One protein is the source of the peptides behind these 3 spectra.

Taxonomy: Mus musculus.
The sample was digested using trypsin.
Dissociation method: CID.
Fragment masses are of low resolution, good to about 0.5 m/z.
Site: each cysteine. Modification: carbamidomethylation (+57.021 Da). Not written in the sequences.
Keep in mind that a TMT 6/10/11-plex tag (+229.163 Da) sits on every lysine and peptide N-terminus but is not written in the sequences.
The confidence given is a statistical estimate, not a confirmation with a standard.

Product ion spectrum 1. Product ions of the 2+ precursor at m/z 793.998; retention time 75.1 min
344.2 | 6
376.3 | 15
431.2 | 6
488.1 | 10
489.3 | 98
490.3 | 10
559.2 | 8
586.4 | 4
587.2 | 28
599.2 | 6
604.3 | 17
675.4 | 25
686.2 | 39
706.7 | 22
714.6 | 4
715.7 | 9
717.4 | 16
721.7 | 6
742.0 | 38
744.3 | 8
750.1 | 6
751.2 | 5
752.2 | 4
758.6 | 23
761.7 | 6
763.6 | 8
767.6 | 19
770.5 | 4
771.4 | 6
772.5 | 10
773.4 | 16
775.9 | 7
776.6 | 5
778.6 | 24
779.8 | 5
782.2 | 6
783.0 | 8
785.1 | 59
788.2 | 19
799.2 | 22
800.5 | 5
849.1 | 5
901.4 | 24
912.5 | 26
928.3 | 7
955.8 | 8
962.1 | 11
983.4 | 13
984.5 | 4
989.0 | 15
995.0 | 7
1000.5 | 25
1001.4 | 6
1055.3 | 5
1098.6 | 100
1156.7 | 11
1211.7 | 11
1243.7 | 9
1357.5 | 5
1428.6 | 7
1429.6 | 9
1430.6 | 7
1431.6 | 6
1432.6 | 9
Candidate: NSGVVILADLK
P(correct): 99%
Also possible: none close
Fragment matches: y1 at 376.3, y2 at 489.3, y3 at 604.3, y4 at 675.4, y5 at 788.2, y6 at 901.4, y7 at 1000.5, y9 at 1156.7, y10 at 1243.7, b1 at 344.2, b2 at 431.2, b3 at 488.1, b4 at 587.2, b5 at 686.2, b6 at 799.2, b7 at 912.5, b8 at 983.4, b9 at 1098.6, b10 at 1211.7, y3-H2O at 586.4, y5-H2O at 770.5, b6-NH3 at 782.2, a4 at 559.2, precursor-H2O 2+ at 785.1, y2 13C at 490.3, b8 13C at 984.5, y7 13C at 1001.4

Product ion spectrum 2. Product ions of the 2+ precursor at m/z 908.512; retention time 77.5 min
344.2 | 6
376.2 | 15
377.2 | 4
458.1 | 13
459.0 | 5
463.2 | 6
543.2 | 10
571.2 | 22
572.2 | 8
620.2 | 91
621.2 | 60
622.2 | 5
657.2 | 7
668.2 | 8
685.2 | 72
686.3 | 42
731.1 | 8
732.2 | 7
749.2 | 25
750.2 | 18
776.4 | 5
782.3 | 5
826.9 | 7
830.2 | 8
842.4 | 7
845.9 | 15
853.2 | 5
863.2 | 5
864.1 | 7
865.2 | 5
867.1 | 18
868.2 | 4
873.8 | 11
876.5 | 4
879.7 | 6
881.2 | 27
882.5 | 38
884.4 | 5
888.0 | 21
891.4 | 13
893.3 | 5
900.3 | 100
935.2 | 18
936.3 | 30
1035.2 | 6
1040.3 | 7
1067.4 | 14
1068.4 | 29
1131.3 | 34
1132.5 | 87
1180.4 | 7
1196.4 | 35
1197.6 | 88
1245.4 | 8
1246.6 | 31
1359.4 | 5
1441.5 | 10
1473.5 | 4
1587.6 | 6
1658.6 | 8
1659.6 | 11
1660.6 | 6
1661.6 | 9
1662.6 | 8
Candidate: NNLNPVWEPFK
P(correct): 99%
Also possible: none close
Fragment matches: y1 at 376.2, y3 at 620.2, y4 at 749.2, y5 at 935.2, y7 at 1131.3, y8 at 1245.4, b1 at 344.2, b2 at 458.1, b3 at 571.2, b4 at 685.2, b5 at 782.3, b6 at 881.2, b7 at 1067.4, b8 at 1196.4, b4-NH3 at 668.2, b6-H2O at 863.2, a3 at 543.2, a4 at 657.2, precursor-NH3 2+ at 900.3, y1 13C at 377.2, b2 13C at 459.0, b3 13C at 572.2, b4 13C at 686.3

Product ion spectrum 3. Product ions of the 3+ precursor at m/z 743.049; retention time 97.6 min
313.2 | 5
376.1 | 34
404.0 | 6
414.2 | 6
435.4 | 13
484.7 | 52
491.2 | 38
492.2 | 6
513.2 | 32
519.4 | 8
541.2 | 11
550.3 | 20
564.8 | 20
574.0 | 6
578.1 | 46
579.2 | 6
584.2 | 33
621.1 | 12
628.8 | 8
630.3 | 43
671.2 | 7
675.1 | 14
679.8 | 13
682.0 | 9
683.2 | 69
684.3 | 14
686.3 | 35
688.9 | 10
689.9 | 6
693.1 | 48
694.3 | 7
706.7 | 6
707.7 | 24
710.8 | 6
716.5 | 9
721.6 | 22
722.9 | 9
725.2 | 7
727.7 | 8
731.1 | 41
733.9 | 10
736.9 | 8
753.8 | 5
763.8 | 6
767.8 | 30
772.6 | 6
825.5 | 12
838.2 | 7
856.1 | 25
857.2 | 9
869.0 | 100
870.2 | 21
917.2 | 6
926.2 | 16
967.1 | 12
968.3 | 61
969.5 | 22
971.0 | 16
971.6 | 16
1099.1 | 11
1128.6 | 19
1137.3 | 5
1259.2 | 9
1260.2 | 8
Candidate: ALVAVGEVCQDYDSDK
P(correct): 99%
Also possible: none close
Fragment matches: y1 at 376.1, y2 at 491.2, y3 at 578.1, y4 at 693.1, y5 at 856.1, y7 at 1099.1, y7 2+ at 550.3, y8 at 1259.2, y8 2+ at 630.3, y9 2+ at 679.8, y11 2+ at 772.6, b2 at 414.2, b3 at 513.2, b4 at 584.2, b5 at 683.2, b8 at 968.3, b8 2+ at 484.7, b9 at 1128.6, b9 2+ at 564.8, b10 2+ at 628.8, b11 2+ at 686.3, b12 2+ at 767.8, b13 2+ at 825.5, b14 2+ at 869.0, b15 2+ at 926.2, y4-H2O at 675.1, y5-H2O at 838.2, y8-H2O 2+ at 621.1, y11-H2O 2+ at 763.8, b15-H2O 2+ at 917.2, precursor-H2O 3+ at 736.9, y2 13C at 492.2, y3 13C at 579.2, b5 13C at 684.3, y5 13C at 857.2, b8 13C at 969.5, y8 13C at 1260.2

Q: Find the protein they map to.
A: Copine-7 (Cpne7, Q0VE82).

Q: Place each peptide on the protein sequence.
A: NNLNPVWEPFK (199-209), NSGVVILADLK (278-288), ALVAVGEVCQDYDSDK (340-355).

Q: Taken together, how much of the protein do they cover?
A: Coverage by residue: 38 of 557 (7%).